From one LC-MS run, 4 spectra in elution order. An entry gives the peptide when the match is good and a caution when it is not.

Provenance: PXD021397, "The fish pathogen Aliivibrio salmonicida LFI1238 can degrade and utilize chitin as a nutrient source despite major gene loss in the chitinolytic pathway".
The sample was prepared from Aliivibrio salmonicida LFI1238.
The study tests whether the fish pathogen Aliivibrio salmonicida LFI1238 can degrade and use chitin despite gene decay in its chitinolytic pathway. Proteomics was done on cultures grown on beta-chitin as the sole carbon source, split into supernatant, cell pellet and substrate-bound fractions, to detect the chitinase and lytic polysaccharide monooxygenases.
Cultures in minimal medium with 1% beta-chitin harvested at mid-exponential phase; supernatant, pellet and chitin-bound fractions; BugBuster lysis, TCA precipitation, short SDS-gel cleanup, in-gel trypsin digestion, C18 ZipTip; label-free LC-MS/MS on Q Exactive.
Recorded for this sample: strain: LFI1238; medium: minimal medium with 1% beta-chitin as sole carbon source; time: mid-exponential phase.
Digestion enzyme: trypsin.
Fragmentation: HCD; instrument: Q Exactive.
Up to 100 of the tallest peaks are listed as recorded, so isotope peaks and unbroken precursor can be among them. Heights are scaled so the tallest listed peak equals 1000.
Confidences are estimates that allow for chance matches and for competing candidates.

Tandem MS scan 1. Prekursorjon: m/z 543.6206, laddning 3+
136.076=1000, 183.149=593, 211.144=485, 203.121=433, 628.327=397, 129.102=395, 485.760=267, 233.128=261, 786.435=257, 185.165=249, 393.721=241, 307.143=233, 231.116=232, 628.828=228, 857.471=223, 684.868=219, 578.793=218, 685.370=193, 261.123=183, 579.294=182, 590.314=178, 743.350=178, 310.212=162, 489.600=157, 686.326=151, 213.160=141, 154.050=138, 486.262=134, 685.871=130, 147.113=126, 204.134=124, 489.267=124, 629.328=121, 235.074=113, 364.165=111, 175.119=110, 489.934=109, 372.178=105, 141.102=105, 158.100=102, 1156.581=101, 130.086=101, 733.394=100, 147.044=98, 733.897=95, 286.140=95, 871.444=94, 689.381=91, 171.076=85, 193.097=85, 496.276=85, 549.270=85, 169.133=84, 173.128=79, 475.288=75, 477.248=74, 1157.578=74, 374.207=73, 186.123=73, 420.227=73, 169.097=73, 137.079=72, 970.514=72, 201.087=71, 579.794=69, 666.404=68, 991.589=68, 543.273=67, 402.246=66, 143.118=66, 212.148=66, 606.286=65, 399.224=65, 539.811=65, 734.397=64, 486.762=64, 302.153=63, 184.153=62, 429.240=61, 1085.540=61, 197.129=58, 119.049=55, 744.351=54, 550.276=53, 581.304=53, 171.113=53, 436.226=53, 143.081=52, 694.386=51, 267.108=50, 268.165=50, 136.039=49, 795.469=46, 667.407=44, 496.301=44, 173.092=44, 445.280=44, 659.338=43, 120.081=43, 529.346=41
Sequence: YPLVADVKH(+57.02)EIC(+57.02)K (confidence 0.65); alternatively YPLVADVK(+57.02)HEIC(+57.02)K (confidence 0.05); alternatively other (confidence 0.30)
Assignments, taking the likeliest candidate: Imm-Y (136.076), y(10)++ (628.327), y(1)-H2O (129.102), y(7)++ (485.760), a(2) (233.128), y(2) (307.143), y(10)++ isotope (628.828), y(11)++ (684.868), y(9)++ (578.793), y(11)++ isotope (685.370), b(2) (261.123), y(9)++ isotope (579.294), y(5) (743.350), internal PLV (310.212), y(12)+++ isotope (489.600), y(7)++ isotope (486.262), y(11)++ 2nd isotope (685.871), y(1) (147.113), y(12)+++ (489.267), y(10)++ 2nd isotope (629.328), y(12)+++ 2nd isotope (489.934), y(5)++ (372.178), y(9) (1156.581), y(1)-NH3 (130.086), y(12)++ (733.394), y(12)++ isotope (733.897), internal VAD (286.140), y(6) (871.444), internal PLVAD (496.276), y(4) (549.270), y(7)-NH3++ (477.248), y(9) isotope (1157.578), b(3) (374.207), y(3) (420.227), Imm-Y isotope (137.079), y(7) (970.514), y(9)++ 2nd isotope (579.794), internal LVAD (399.224), y(12)++ 2nd isotope (734.397), y(7)++ 2nd isotope (486.762), y(8) (1085.540), y(5) isotope (744.351), y(4) isotope (550.276), y(6)++ (436.226), b(6) (659.338)

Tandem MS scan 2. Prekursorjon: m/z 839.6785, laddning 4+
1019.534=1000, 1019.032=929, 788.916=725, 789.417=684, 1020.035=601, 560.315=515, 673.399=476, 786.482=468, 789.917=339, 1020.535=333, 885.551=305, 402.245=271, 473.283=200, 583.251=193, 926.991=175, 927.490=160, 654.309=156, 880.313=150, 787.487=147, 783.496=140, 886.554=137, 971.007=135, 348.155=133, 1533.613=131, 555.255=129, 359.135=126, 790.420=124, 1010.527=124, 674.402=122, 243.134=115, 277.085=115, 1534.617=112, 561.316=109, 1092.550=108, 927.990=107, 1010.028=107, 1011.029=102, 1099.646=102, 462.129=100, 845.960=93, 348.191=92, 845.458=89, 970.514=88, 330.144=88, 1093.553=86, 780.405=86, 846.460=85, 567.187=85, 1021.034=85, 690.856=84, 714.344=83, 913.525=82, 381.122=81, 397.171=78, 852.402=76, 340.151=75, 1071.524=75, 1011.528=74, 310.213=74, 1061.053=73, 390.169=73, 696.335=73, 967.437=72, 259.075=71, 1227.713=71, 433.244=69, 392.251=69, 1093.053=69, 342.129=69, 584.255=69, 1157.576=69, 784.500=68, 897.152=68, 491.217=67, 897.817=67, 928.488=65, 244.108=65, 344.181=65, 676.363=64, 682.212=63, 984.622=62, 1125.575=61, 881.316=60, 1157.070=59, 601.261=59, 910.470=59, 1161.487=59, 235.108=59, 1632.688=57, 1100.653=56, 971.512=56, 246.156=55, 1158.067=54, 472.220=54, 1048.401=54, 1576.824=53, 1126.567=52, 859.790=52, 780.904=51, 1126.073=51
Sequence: ELDGWLLTLEM(+15.99)PSYIPVMTYSDNKPLRR at M+2 (confidence 0.99)
Intensity explained: 60%
Backbone bonds with an ion: 12 of 27
Species: Aliivibrio salmonicida
Order not shown by the fragments: E1-L2, D3-W5, L7-L9, P16-V17, M18-D22, N23-R28
Assignments: y(17)++ isotope (1019.534), y(17)++ (1019.032), y(13)++ (788.916), y(13)++ isotope (789.417), y(17)++ 2nd isotope (1020.035), y(13)++ 2nd isotope (789.917), y(17)++ 3rd isotope (1020.535), b(5)-H2O (583.251), y(15)++ (926.991), y(15)++ isotope (927.490), y(6) (783.496), y(16)++ isotope (971.007), internal PSY (348.155), internal DGW (359.135), y(13)++ 3rd isotope (790.420), y(17)-H2O++ isotope (1010.527), b(2) (243.134), y(18)++ (1092.550), y(15)++ 2nd isotope (927.990), y(17)-H2O++ (1010.028), y(17)-H2O++ 2nd isotope (1011.029), y(14)++ isotope (845.960), y(14)++ (845.458), y(16)++ (970.514), internal PSY-H2O (330.144), y(18)++ 2nd isotope (1093.553), y(13)-NH3++ (780.405), y(14)++ 2nd isotope (846.460), y(11)++ (690.856), b(6) (714.344), b(4)-H2O (397.171), b(3)-H2O (340.151), y(17)-H2O++ 3rd isotope (1011.528), internal IPV (310.213), internal LEM(+15.99) (390.169), b(6)-H2O (696.335), y(6)++ (392.251), y(18)++ isotope (1093.053), b(5)-H2O isotope (584.255), y(19)++ isotope (1157.576), y(6) isotope (784.500), internal TLEM(+15.99) (491.217), y(15)++ 3rd isotope (928.488), internal TLE (344.181), y(19)++ (1157.070), b(5) (601.261), b(8)-H2O (910.470), y(16)++ 2nd isotope (971.512), y(19)++ 2nd isotope (1158.067), internal LDGW (472.220), y(13) (1576.824), y(13)-NH3++ isotope (780.904)

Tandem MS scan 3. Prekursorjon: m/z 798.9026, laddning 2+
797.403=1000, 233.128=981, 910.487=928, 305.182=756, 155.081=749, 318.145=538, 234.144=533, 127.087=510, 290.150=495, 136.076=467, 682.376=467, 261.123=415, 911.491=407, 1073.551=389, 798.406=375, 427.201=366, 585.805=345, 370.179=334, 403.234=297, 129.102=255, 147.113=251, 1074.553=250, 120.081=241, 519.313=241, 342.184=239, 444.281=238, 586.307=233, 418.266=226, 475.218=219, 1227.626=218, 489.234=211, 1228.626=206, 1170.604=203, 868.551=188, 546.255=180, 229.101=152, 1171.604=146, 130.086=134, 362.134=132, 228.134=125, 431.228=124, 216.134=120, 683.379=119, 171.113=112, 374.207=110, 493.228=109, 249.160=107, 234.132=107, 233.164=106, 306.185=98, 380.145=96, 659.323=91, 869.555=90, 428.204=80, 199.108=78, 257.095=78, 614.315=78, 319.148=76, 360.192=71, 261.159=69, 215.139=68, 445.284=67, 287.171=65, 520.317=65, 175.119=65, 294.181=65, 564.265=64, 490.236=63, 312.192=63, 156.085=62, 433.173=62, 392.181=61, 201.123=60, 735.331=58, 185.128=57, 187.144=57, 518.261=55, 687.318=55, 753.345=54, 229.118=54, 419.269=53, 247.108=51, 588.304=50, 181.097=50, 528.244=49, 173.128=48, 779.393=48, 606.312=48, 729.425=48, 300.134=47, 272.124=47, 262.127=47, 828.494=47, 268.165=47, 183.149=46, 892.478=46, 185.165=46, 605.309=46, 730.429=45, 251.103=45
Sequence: C(+39.99)LIGPYLDYTIASK (confidence 0.75); alternatively other (confidence 0.25)
Assignments: internal PY-CO (233.128), y(8) (910.487), y(3) (305.182), internal GP (155.081), internal GPY (318.145), y(2) (234.144), internal GP-CO (127.087), Imm-Y (136.076), y(6) (682.376), internal PY (261.123), y(8) isotope (911.491), y(9) (1073.551), b(4) (427.201), y(10)++ (585.805), b(3) (370.179), y(1)-H2O (129.102), y(1) (147.113), y(9) isotope (1074.553), y(5) (519.313), a(3) (342.184), y(10)++ isotope (586.307), y(4) (418.266), y(11) (1227.626), internal PYLD (489.234), y(11) isotope (1228.626), y(10) (1170.604), a(2) (229.101), y(10) isotope (1171.604), y(1)-NH3 (130.086), internal DYT-H2O (362.134), internal IGPY (431.228), y(2)-H2O (216.134), y(6) isotope (683.379), internal IG (171.113), internal PYL (374.207), internal LDYT (493.228), internal PY-CO isotope (234.132), y(3) isotope (306.185), internal DYT (380.145), a(6) (659.323), b(4) isotope (428.204), b(2) (257.095), y(11)++ (614.315), internal GPY isotope (319.148), internal TI (215.139), y(3)-H2O (287.171), y(5) isotope (520.317), internal PYLD isotope (490.236), internal GP isotope (156.085), internal YLD (392.181), internal LD-CO (201.123), internal IA (185.128), internal TI-CO (187.144), b(6) (687.318), internal PYLDYT (753.345), internal LD (229.118), y(4) isotope (419.269), y(7)-H2O (779.393), internal PY isotope (262.127), internal IGP (268.165), y(8)-H2O (892.478), y(11)-H2O++ (605.309)

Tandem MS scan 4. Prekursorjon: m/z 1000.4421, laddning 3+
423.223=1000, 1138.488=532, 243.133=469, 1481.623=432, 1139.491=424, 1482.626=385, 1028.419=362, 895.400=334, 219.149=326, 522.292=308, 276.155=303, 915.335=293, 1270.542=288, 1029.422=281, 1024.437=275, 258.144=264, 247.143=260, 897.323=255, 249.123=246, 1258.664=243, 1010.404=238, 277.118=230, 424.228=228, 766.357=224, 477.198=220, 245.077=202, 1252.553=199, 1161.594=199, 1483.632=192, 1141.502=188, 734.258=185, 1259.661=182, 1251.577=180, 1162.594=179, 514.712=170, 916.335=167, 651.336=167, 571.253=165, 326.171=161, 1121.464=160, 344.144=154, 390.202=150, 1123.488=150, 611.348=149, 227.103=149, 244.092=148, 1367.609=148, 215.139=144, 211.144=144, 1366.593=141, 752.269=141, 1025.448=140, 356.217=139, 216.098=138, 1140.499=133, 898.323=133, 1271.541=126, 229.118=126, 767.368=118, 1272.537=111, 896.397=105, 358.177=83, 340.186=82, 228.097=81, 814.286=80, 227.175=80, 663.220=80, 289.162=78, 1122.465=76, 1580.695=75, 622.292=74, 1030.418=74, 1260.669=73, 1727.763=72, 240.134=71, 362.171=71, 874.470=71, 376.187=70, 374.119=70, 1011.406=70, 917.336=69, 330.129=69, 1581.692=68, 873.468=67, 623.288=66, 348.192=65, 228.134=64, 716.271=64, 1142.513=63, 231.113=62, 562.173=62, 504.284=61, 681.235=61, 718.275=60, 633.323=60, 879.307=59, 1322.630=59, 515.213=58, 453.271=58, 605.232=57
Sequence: TSGC(+57.02)SGMAYILEFVDDLNEEDEVFEK at M+2 (confidence 0.99)
Intensity explained: 82%
Backbone bonds with an ion: 18 of 25
Species: Aliivibrio salmonicida
Order not shown by the fragments: T1-M7, E25-K26
Assignments: y(3) (423.223), y(9) (1138.488), internal LE (243.133), y(12) (1481.623), y(9) isotope (1139.491), y(12) isotope (1482.626), b(10) (1028.419), y(7) (895.400), internal FV-CO (219.149), y(4) (522.292), y(2) (276.155), b(9) (915.335), b(12) (1270.542), b(10) isotope (1029.422), y(8) (1024.437), y(2)-H2O (258.144), internal FV (247.143), b(9)-H2O (897.323), internal EF-CO (249.123), b(10)-H2O (1010.404), internal EF (277.118), y(3) isotope (424.228), y(6) (766.357), internal FVDD (477.198), internal ED (245.077), y(12) 2nd isotope (1483.632), b(11) (1141.502), b(8)-H2O (734.258), y(10) (1251.577), b(9) isotope (916.335), y(5) (651.336), y(5)++ (326.171), y(9)-NH3 (1121.464), internal DDL (344.144), internal LEF (390.202), b(11)-H2O (1123.488), internal NE (244.092), y(23)-H2O++ (1367.609), internal LE-CO (215.139), y(11) (1366.593), b(8) (752.269), y(8) isotope (1025.448), internal ILE (356.217), internal NE-CO (216.098), y(9) 2nd isotope (1140.499), b(9)-H2O isotope (898.323), b(12) isotope (1271.541), internal DL (229.118), y(6) isotope (767.368), b(12) 2nd isotope (1272.537), y(7) isotope (896.397), internal EFV-H2O (358.177), b(3)-H2O (228.097), internal IL (227.175), b(7)-H2O (663.220), y(9)-NH3 isotope (1122.465), y(13) (1580.695), b(10) 2nd isotope (1030.418), y(14) (1727.763), internal FVD (362.171), internal EFV (376.187), internal EED (374.119), b(10)-H2O isotope (1011.406), b(9) 2nd isotope (917.336), internal VDD (330.129), y(13) isotope (1581.692), internal AYI (348.192), internal LN (228.134), b(11) isotope (1142.513), y(4)-H2O (504.284), b(7) (681.235), y(5)-H2O (633.323)